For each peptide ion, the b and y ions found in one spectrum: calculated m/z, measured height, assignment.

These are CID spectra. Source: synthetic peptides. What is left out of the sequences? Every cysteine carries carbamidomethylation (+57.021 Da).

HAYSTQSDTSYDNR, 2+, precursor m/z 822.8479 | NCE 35
* 289.162: I = 27.0 y2
* 372.167: I = 12.0 b3
* 388.172: I = 1.0 b7^2
* 404.189: I = 3.0 y3
* 459.199: I = 4.0 b4
* 560.246: I = 3.0 b5
* 567.252: I = 8.0 y4
* 654.284: I = 9.0 y5
* 688.305: I = 16.0 b6
* 754.318: I = 4.0 y13^2
* 755.332: I = 45.0 y6
* 775.337: I = 5.0 b7
* 870.359: I = 10.0 y7
* 890.364: I = 30.0 b8
* 957.391: I = 36.0 y8
* 991.412: I = 4.0 b9
* 1078.444: I = 6.0 b10
* 1085.449: I = 23.0 y9
* 1186.497: I = 23.0 y10
* 1241.507: I = 6.0 b11
* 1273.529: I = 51.0 y11
* 1356.534: I = 44.0 b12
* 1436.592: I = 100.0 y12
* 1507.630: I = 17.0 y13

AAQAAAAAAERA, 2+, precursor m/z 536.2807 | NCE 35
* 246.156: I = 4.0 y2
* 271.140: I = 1.0 b3
* 330.177: I = 1.0 y7^2
* 342.177: I = 3.0 b4
* 375.199: I = 8.0 y3
* 401.214: I = 1.0 y9^2
* 413.214: I = 6.0 b5
* 446.236: I = 14.0 y4
* 465.244: I = 7.0 y10^2
* 484.251: I = 9.0 b6
* 491.757: I = 100.0 b11^2
* 500.762: I = 3.0 y11^2
* 517.273: I = 18.0 y5
* 555.289: I = 11.0 b7
* 588.310: I = 7.0 y6
* 626.326: I = 9.0 b8
* 659.347: I = 9.0 y7
* 697.363: I = 7.0 b9
* 730.384: I = 5.0 y8
* 801.421: I = 4.0 y9
* 826.405: I = 6.0 b10

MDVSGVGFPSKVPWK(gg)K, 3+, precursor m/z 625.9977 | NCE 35
* 247.075: I = 26.0 b2
* 336.695: I = 13.0 y4^2
* 346.143: I = 18.0 b3
* 386.229: I = 1.0 y5^2
* 389.251: I = 2.0 y2
* 433.175: I = 8.0 b4
* 490.197: I = 4.0 b5
* 493.793: I = 1.0 y7^2
* 542.319: I = 19.0 y8^2
* 553.271: I = 8.0 b11^2
* 575.330: I = 3.0 y3
* 589.265: I = 38.0 b6
* 602.805: I = 20.0 b12^2
* 615.853: I = 12.0 y9^2
* 644.364: I = 49.0 y10^2
* 646.286: I = 3.0 b7
* 651.332: I = 2.0 b13^2
* 672.383: I = 58.0 y4
* 693.898: I = 12.0 y11^2
* 722.409: I = 48.0 y12^2
* 744.371: I = 1.0 b14^2
* 765.925: I = 100.0 y13^2
* 771.451: I = 4.0 y5
* 793.355: I = 5.0 b8
* 815.459: I = 74.0 y14^2
* 865.440: I = 3.0 b15^2
* 872.973: I = 33.0 y15^2
* 1083.631: I = 2.0 y8
* 1105.535: I = 3.0 b11
* 1204.603: I = 5.0 b12

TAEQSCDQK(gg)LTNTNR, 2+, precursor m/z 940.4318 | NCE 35
* 289.162: I = 4.0 y2
* 302.135: I = 2.0 b3
* 390.210: I = 19.0 y3
* 430.193: I = 5.0 b4
* 504.252: I = 43.0 y4
* 517.225: I = 5.0 b5
* 544.794: I = 1.0 y8^2
* 602.307: I = 4.0 y9^2
* 605.300: I = 100.0 y5
* 677.256: I = 3.0 b6
* 682.323: I = 2.0 y10^2
* 718.384: I = 79.0 y6
* 725.839: I = 9.0 y11^2
* 789.868: I = 11.0 y12^2
* 792.283: I = 22.0 b7
* 854.389: I = 25.0 y13^2
* 889.908: I = 7.0 y14^2
* 920.341: I = 12.0 b8
* 960.522: I = 29.0 y7
* 1088.581: I = 44.0 y8
* 1162.479: I = 30.0 b9
* 1203.608: I = 25.0 y9
* 1275.563: I = 39.0 b10
* 1363.638: I = 26.0 y10
* 1376.611: I = 19.0 b11
* 1450.670: I = 28.0 y11
* 1490.654: I = 11.0 b12
* 1578.729: I = 2.0 y12
* 1591.702: I = 6.0 b13
* 1705.745: I = 5.0 b14